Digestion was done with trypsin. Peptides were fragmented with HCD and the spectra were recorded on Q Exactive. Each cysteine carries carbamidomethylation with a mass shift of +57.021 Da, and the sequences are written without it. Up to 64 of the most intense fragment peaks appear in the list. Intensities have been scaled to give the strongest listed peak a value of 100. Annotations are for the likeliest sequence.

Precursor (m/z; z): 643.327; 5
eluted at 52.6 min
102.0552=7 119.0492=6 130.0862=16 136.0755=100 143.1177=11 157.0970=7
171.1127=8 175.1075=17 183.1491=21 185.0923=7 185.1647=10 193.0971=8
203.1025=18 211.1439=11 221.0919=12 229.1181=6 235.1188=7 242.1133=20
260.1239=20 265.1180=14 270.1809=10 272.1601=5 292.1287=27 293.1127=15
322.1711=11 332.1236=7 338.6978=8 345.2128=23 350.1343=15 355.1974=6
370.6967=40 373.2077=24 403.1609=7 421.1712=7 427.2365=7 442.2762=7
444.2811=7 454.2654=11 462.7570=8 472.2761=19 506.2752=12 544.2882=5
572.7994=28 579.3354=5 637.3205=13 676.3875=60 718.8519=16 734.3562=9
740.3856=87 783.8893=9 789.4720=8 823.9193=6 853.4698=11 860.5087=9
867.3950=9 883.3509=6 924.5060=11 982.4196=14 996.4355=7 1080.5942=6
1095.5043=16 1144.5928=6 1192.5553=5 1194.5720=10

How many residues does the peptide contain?
30 residues.

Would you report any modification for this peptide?
Yes, record oxidation on M29.

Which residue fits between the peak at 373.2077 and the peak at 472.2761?
The match is valine (V): gap 99.0684, residue mass 99.0684.

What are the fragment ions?
  506.28 y4+
  322.17 y5++
  740.39 y6+
  370.70 y6++
  853.47 y7+
  427.24 y7++
  924.51 y8+
  462.76 y8++
  544.29 y9++
  1144.59 y10+
  572.80 y10++
  637.32 y11++
  718.85 y12++
  823.92 y14++
  203.10 b2+
  260.12 b3+
  373.21 b4+
  472.28 b5+
  734.36 b15++
  783.89 b16++
  442.28 y4-CH4SO+
  579.34 y5-CH4SO+
  676.39 y6-CH4SO+
  338.70 y6-CH4SO++
  789.47 y7-CH4SO+
  860.51 y8-CH4SO+
  1080.59 y10-CH4SO+
  185.09 b2-H2O+
  242.11 b3-H2O+
  355.20 b4-H2O+
  454.27 b5-H2O+
  175.11 a2+
  345.21 a4+
  444.28 a5+
  143.12 internal GI-CO
  157.10 internal GV
  171.11 internal GI
  183.15 internal PI-CO
  193.10 internal GY-CO
  211.14 internal PI
  221.09 internal GY
  229.12 internal LD
  235.12 internal PH
  265.12 internal YE-CO
  270.18 internal GIV
  272.16 internal TGI
  292.13 internal GYA
  293.11 internal YE
  332.12 internal YEG-H2O
  350.13 internal YEG
  421.17 internal EGYA
  102.06 imm E
  136.08 imm Y

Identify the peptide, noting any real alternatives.
TTGIVLDSGDGVTHNVPIYEGYALPHAIM[Oxidation]R 0.99

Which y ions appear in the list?
y4, y5, y6, y7, y8, y9, y10, y11, y12 and y14.